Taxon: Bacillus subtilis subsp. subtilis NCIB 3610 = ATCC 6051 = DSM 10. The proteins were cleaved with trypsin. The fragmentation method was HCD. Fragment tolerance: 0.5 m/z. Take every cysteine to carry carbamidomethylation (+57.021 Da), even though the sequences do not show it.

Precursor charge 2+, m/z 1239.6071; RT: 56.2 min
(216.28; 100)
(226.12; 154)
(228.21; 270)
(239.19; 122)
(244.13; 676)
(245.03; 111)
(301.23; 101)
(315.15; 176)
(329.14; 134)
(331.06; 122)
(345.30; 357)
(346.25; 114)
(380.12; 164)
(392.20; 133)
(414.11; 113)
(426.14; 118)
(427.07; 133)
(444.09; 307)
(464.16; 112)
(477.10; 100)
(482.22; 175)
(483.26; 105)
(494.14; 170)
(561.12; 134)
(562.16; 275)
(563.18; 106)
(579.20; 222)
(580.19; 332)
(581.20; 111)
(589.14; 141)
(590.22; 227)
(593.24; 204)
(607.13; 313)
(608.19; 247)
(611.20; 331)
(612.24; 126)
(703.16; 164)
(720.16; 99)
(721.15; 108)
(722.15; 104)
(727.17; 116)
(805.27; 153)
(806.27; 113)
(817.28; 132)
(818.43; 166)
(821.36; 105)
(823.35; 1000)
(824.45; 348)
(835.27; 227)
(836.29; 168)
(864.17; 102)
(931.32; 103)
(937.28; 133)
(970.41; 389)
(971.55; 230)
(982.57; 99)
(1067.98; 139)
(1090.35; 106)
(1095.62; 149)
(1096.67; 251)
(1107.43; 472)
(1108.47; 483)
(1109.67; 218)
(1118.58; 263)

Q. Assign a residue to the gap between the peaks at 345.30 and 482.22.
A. Subtraction gives 136.92, which matches the residue mass of histidine (H) (137.06).

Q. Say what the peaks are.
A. 244.13 y2, 345.30 y3, 482.22 y4, 611.20 y5, 823.35 y7, 970.41 y8, 1107.43 y9, 228.21 b2, 329.14 b3, 444.09 b4, 607.13 b5, 720.16 b6, 835.27 b7, 1095.62 b9, 226.12 y2-H2O, 464.16 y4-H2O, 593.24 y5-H2O, 805.27 y7-H2O, 1090.35 y9-NH3, 426.14 b4-H2O, 427.07 b4-NH3, 589.14 b5-H2O, 590.22 b5-NH3, 703.16 b6-NH3, 817.28 b7-H2O, 818.43 b7-NH3, 931.32 b8-NH3, 301.23 a3, 579.20 a5, 612.24 y5 isotope, 824.45 y7 isotope, 971.55 y8 isotope

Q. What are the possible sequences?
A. LNTDYIDLFYIHFPDEHTPK
Confidence: confident, 99%

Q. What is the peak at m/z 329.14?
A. m/z 329.14 represents b3, namely the first 3 residues (LNT), charge 1+.

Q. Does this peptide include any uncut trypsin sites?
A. No missed cleavages.

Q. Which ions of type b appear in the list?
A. b2, b3, b4, b5, b6, b7 and b9.

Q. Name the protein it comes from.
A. Aldo-keto reductase IolS (iolS, P46336), residues 114 to 133.